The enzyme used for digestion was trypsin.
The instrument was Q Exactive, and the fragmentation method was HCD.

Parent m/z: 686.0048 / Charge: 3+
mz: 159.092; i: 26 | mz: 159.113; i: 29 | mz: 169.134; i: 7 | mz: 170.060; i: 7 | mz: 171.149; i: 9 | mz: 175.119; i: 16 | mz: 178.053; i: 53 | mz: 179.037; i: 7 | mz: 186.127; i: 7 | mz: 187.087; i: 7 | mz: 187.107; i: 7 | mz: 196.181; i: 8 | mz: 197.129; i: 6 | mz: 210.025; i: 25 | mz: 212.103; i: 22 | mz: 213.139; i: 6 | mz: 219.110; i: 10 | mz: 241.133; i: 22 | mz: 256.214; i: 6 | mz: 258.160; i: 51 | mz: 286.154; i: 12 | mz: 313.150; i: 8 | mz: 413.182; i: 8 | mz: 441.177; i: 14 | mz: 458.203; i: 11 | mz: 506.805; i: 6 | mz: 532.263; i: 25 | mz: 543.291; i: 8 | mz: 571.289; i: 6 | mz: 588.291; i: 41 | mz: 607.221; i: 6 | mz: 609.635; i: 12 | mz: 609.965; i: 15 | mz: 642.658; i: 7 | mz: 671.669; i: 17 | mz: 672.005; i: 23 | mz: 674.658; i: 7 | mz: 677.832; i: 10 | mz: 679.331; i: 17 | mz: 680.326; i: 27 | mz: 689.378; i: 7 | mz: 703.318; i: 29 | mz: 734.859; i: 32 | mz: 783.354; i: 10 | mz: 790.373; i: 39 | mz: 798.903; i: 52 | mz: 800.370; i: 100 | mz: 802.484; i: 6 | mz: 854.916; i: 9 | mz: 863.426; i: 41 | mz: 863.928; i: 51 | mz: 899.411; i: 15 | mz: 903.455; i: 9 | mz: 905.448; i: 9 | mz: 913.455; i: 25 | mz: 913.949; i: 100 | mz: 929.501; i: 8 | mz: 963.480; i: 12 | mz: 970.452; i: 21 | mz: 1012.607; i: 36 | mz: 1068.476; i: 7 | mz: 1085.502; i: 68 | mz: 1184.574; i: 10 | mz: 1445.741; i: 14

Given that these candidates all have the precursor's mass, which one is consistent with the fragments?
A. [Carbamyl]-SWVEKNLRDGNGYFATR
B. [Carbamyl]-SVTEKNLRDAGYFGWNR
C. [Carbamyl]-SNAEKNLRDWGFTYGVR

B, which is [Carbamyl]-SVTEKNLRDAGYFGWNR. How many b and y ions match? 2 for A, 12 for B and 2 for C.

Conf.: probable, 85%
Assignments: [(159.092, "imm(W)"), (175.119, "y1"), (212.103, "b2-H2O"), (313.150, "b3-H2O"), (413.182, "y6-NH3++"), (532.263, "y4"), (588.291, "b5"), (609.635, "y15+++"), (609.965, "y15+++ M+1"), (642.658, "y16+++"), (677.832, "y11++"), (679.331, "y5"), (680.326, "p-NH3+++"), (734.859, "y12++"), (798.903, "y13++"), (854.916, "y14-NH3++"), (863.426, "y14++"), (863.928, "y14++ M+1"), (899.411, "y7"), (913.949, "y15++"), (963.480, "y16++"), (970.452, "y8")]